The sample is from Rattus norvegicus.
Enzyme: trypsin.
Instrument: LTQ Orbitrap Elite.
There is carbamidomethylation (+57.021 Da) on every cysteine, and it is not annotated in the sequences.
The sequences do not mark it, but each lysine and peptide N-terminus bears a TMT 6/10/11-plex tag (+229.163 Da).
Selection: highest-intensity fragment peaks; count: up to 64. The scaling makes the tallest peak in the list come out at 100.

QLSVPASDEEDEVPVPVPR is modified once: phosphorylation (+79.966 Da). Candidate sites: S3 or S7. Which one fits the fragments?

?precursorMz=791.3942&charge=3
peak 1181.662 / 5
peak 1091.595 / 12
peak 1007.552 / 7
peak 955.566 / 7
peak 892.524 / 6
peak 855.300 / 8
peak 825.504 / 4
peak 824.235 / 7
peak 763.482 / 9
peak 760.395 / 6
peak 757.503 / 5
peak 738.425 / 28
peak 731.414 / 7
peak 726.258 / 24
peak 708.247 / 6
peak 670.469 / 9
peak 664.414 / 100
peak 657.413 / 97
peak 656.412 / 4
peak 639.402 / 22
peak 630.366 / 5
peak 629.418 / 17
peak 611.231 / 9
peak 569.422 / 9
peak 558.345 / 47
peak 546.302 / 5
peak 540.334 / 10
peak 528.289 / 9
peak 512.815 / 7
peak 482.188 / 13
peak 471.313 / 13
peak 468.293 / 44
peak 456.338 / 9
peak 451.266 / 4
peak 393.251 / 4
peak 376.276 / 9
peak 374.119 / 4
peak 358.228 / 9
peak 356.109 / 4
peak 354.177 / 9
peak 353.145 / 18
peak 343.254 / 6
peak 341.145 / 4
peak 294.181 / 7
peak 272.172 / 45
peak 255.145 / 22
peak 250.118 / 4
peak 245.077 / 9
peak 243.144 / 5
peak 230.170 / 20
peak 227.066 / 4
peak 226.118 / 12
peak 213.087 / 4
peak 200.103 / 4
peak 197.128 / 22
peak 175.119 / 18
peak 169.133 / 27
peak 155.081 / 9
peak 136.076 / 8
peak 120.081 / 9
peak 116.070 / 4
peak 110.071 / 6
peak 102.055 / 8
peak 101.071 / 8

Placement on S7 fits b3 at 558.345, b4 at 657.413 and b6 at 825.504; placement on S3 does not. Site assignment: S7 (QLSVPAS[Phospho]DEEDEVPVPVPR).

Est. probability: 99%
Ions assigned:
175.119 y1
272.172 y2
468.293 y4
664.414 y6
763.482 y7
892.524 y8
1007.552 y9
358.228 b1
471.313 b2
558.345 b3
657.413 b4
825.504 b6
255.145 y2-NH3
451.266 y4-NH3
540.334 b3-H2O
639.402 b4-H2O
629.418 a4
169.133 int. VP-CO
197.128 int. VP
227.066 int. DE-H2O
245.077 int. DE
294.181 int. PVP
356.109 int. DEE-H2O
374.119 int. DEE
393.251 int. VPVP
101.071 immonium Q
102.055 immonium E
230.170 tag ion